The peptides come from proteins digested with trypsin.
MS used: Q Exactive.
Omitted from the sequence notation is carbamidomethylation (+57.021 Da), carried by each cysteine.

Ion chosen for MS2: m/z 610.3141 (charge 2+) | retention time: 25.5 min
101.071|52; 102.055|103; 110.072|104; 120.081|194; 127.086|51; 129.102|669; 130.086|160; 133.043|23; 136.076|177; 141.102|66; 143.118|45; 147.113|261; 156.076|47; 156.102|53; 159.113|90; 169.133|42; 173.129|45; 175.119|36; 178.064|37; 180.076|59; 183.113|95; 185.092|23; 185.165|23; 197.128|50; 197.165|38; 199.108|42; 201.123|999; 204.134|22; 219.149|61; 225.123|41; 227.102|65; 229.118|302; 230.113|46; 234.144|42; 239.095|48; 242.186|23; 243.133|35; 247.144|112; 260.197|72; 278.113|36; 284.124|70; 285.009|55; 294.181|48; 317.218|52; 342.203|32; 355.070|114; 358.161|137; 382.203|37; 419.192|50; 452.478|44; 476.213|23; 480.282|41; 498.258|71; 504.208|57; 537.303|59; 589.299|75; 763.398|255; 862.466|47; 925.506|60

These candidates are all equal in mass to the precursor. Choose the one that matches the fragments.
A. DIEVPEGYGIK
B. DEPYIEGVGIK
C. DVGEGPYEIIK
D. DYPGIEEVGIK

A, namely DIEVPEGYGIK. Matched b and y ions by option: 10 for A, 3 for B, 2 for C and 3 for D.

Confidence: confident
Labelled peaks: 201.123 a2 | 129.102 y1-H2O | 229.118 b2 | 147.113 y1 | 763.398 y7 | 136.076 imm Y | 130.086 y1-NH3 | 358.161 b3 | 102.055 imm E | 260.197 y2 | 284.124 int PEG | 227.102 int PE | 537.303 y5 | 504.208 int PEGYG | 317.218 y3 | 197.128 int VP | 862.466 y8 | 169.133 int VP-CO | 199.108 int PE-CO | 480.282 y4 | 225.123 int IE-H2O | 382.203 y7 2+ | 278.113 int GYG | 243.133 int IE | 342.203 int IEV | 242.186 y2-H2O